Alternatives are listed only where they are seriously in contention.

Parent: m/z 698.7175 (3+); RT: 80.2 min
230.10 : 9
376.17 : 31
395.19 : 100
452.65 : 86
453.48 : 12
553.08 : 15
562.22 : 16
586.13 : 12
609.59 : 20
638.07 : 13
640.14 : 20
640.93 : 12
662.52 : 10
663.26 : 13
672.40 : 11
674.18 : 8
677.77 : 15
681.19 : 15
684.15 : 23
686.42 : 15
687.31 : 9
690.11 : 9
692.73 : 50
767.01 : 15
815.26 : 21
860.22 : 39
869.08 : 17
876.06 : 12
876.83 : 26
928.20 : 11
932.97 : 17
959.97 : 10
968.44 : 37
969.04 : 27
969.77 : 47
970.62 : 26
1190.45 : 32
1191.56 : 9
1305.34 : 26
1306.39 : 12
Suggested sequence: (tmt)-LNTQEIFDDWARK(tmt)
Estimated confidence: 99%
PTMs: a TMT 6/10/11-plex tag on the N-terminus and a TMT 6/10/11-plex tag on K13
Chemical formula: C89[13C]8H150N22[15N]2O27
Calculated mass: 2093.1311 Da
Matched intensity: 46%
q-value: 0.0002
Organism: Mus musculus
Order not fixed by the main ion series: N2-E5, I6-D8, W10-R12
Annotation: 376.17 = y1, 395.19 = y4++, 452.65 = y5++, 640.14 = y8++, 692.73 = prec-H2O+++, 815.26 = b5, 860.22 = b12++, 876.83 = y12++, 1190.45 = b8, 1191.56 = b8 iso1

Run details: The sample originates from Mus musculus. Protease for the digest: trypsin. Dissociation method: CID. The fragment scans are low resolution (about ±0.5 m/z).